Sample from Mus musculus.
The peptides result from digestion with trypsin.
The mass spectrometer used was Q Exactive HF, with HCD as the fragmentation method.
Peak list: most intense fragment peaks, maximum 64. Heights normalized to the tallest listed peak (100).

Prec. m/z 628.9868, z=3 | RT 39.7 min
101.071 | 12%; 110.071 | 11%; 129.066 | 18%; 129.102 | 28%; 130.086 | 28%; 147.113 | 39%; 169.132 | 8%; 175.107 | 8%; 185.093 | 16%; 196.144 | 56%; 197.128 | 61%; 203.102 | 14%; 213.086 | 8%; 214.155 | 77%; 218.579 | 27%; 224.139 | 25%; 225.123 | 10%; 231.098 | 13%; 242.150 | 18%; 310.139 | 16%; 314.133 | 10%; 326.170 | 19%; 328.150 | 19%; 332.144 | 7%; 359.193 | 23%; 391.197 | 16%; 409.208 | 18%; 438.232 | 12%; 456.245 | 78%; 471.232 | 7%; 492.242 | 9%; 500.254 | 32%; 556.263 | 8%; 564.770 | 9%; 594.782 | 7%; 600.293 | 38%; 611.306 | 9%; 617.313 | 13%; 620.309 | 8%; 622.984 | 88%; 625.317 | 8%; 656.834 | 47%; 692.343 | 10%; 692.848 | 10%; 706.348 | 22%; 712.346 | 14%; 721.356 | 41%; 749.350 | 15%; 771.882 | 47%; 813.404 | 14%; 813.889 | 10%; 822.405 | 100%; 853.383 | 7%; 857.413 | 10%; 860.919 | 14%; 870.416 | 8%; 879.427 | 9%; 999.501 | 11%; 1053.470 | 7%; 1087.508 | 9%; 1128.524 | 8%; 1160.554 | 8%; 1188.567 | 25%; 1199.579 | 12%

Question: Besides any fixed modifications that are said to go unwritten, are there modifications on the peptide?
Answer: No, there is none to report.

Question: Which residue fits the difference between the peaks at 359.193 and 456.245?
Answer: gap=97.052; residue=proline (P); residue mass=97.053

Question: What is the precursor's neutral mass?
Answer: A neutral mass of 1883.939 Da follows from (m/z − 1.00728) × 3.

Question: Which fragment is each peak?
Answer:
mz,ion
147.113,y1 +K
359.193,y3 +PD
456.245,y4 +P
999.501,y8
500.254,y8^2
564.770,y9^2 +E
1199.579,y10 +A
600.293,y10^2
656.834,y11^2 +L
721.356,y12^2 +E
771.882,y13^2 +T
822.405,y14^2 +T
242.150,b2 +QI
129.102,y1-18
130.086,y1-17
438.232,y4-18
712.346,y12-18^2
813.404,y14-18^2
813.889,y14-17^2
224.139,b2-18
225.123,b2-17
326.170,b3-17
556.263,b5-17
625.317,b11-17^2
860.919,b15-18^2
101.071,a1
214.155,a2
622.984,prec-18^3
175.107,internal TT-28
185.093,internal PD-28
203.102,internal TT
213.086,internal PD
231.098,internal TE
310.139,internal PPD
314.133,internal TTE-18
332.144,internal TTE
110.071,H immonium

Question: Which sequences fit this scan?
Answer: QITTELAEHRSYPPDK
Match probability: 99%

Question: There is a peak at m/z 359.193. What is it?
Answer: At m/z 359.193: y3, corresponding to the last 3 residues (PDK), charge 1+.

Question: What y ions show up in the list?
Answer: y1, y3, y4, y8, y9, y10, y11, y12, y13 and y14.